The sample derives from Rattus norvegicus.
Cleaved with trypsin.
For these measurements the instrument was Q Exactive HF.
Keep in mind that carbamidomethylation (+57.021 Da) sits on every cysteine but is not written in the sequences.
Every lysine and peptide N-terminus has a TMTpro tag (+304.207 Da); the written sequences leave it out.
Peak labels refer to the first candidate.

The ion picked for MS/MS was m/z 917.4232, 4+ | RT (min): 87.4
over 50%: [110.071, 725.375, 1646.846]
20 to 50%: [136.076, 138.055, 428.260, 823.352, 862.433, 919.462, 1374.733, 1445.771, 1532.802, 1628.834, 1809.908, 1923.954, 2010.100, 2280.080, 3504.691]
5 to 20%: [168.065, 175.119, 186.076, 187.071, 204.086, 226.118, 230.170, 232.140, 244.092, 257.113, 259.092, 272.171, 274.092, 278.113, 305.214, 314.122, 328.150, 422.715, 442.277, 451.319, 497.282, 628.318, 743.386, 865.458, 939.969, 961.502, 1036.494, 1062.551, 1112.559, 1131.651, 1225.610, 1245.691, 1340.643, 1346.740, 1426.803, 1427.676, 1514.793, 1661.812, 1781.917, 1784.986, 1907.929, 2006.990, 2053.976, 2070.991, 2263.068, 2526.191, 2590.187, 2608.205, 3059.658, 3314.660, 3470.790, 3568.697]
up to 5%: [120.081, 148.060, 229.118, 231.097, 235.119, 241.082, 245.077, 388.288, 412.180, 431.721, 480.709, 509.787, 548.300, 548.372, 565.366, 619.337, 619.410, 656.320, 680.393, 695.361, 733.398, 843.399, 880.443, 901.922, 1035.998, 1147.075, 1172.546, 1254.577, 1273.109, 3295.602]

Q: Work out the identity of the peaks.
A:
* 175.119 = y1
* 232.140 = y2
* 428.260 = y4
* 823.352 = y7
* 412.180 = y7^2+
* 480.709 = y8^2+
* 509.787 = b6^2+
* 1131.651 = b7
* 1245.691 = b8
* 1374.733 = b9
* 1445.771 = b10
* 1532.802 = b11
* 1646.846 = b12
* 1809.908 = b13
* 1923.954 = b14
* 2070.991 = b15
* 1035.998 = b15^2+
* 1172.546 = b18^2+
* 2608.205 = b20
* 497.282 = y5-H3PO4
* 628.318 = y6-H3PO4
* 725.375 = y7-H3PO4
* 862.433 = y8-H3PO4
* 431.721 = y8-H3PO4^2+
* 961.502 = y9-H3PO4
* 1062.551 = y10-H3PO4
* 1225.610 = y11-H3PO4
* 1340.643 = y12-H3PO4
* 1427.676 = y13-H3PO4
* 1514.793 = b11-H2O
* 1628.834 = b12-H2O
* 2006.990 = b15-CH4SO
* 2053.976 = b15-NH3
* 2280.080 = b18-CH4SO
* 2590.187 = b20-H2O
* 1346.740 = a9
* 1781.917 = a13
* 235.119 = int(HP)
* 244.092 = int(NE)
* 278.113 = int(NY)
* 110.071 = immonium H
* 136.076 = immonium Y
* 305.214 = cleaved tag
* 1036.494 = b15^2+ 13C

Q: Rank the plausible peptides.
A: ERPISMINEASNYNM(ox)ASDYTVHPMS(ph)PVGR
Confidence: fairly confident, 95%

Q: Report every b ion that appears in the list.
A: b6, b7, b8, b9, b10, b11, b12, b13, b14, b15, b18 and b20.